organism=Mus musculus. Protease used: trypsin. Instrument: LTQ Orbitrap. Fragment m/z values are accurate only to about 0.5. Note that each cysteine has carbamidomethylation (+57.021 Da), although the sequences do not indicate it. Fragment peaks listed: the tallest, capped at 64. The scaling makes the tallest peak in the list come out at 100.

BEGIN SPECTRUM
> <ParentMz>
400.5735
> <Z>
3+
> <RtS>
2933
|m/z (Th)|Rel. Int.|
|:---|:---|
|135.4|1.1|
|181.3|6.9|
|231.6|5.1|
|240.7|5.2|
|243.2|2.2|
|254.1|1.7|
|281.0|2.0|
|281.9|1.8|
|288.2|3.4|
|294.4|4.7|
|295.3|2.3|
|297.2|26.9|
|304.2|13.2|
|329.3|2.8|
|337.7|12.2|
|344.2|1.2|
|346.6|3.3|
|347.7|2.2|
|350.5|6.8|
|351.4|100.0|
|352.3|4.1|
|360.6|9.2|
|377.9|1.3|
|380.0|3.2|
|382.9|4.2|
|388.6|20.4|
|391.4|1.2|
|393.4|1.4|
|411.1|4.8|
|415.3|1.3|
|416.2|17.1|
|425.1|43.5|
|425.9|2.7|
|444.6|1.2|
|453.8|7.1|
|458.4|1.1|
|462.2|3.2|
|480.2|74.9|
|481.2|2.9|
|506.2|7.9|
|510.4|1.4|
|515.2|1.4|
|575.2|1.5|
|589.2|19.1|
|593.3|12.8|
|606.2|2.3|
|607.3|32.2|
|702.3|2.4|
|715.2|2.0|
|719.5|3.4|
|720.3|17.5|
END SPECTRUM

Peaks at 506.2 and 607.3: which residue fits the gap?
A difference of 101.1 is observed; it matches threonine (T), residue mass 101.0.

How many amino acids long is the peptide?
10 residues.

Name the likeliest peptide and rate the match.
K(+6)EELTLEGIR(+6)
Certainty: 99%

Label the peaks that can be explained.
y(1) 181.3, y(4)^2+ 240.7, y(2) 294.4, y(5)^2+ 297.2, b(5)^2+ 304.2, y(3) 351.4, y(3) M+1 352.3, b(6)^2+ 360.6, b(7)-H2O^2+ 416.2, b(7)^2+ 425.1, b(8)^2+ 453.8, y(4)-H2O 462.2, y(4) 480.2, y(4) M+1 481.2, b(4) 506.2, b(5)-H2O 589.2, y(5) 593.3, b(5) 607.3, b(6)-H2O 702.3, b(6) 720.3